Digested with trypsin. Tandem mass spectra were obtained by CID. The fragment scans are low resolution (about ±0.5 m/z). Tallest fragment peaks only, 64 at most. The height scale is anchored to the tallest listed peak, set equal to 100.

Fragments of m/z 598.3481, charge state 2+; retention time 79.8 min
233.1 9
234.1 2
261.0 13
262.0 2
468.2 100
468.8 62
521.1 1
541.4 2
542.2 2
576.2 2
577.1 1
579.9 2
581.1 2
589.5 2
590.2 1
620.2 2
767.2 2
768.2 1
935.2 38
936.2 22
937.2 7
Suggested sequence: IFPAFVNFLK - almost certain, 99%
Modifications: none
Chemical formula: C62H90N12O12
Error: +1.3 ppm
Stretches of unproven order: I1-F2, P3-F5, N7-K10
Peak assignments:
233.1	a2
261.0	b2
468.2	y8^2
521.1	y4
576.2	b5
935.2	y8